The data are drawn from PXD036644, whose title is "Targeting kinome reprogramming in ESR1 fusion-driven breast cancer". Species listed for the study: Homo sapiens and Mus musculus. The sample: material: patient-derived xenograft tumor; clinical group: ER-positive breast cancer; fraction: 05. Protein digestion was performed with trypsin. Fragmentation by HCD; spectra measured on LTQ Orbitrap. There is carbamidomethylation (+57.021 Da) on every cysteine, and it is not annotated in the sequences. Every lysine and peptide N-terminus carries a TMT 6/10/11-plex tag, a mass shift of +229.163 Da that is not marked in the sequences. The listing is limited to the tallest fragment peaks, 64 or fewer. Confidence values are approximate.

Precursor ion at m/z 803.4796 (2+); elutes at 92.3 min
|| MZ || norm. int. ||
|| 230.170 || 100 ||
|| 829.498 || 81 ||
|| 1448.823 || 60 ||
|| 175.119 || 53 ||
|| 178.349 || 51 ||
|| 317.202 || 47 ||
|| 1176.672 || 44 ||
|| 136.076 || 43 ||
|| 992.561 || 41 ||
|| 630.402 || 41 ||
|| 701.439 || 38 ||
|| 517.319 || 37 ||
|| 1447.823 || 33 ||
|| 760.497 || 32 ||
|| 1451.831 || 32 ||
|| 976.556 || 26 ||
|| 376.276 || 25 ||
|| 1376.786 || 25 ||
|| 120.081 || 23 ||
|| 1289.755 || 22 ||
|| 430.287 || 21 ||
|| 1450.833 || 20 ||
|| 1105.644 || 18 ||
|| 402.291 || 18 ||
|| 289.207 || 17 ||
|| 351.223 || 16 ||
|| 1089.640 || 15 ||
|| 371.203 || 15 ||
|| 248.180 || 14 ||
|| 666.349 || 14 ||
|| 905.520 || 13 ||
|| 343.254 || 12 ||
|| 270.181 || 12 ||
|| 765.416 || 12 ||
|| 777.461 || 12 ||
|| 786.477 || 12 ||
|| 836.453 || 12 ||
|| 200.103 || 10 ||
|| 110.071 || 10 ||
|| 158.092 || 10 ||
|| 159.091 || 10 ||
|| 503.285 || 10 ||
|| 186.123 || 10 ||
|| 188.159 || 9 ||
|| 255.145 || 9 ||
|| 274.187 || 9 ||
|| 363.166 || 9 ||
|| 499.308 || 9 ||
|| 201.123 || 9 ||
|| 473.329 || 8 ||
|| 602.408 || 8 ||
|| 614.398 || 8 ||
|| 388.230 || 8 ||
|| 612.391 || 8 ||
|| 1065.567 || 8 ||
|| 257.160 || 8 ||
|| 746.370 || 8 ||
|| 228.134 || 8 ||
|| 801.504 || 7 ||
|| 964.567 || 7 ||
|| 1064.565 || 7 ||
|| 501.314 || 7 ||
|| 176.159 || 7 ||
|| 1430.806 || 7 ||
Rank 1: SISLAQYLINVR, probability 99%
Modified residues: only the fixed ones; Molecular formula: C70[13C]4H125N18[15N]O20; Explained intensity: 62%; Bonds covered: 11 of 11; Neutral mass: 1604.945 Da; Residues whose order the peaks leave open: none
Marked peaks: immonium Y 136.076, y1-NH3 158.092, y1 175.119, int AQ 200.103, int IS 201.123, int IN 228.134, whole tag 230.170, y2-NH3 257.160, y2 274.187, a1 289.207, b1 317.202, int AQY 363.166, y3-NH3 371.203, y3 388.230, a2 402.291, b2 430.287, b3-H2O 499.308, y4 501.314, b3 517.319, a4 602.408, b4-H2O 612.391, y5 614.398, b4 630.402, b5 701.439, y6 777.461, a6 801.504, b6 829.498, y7 905.520, a7 964.567, y8 976.556, b7 992.561, y9 1089.640, b8 1105.644, y10 1176.672, y11 1289.755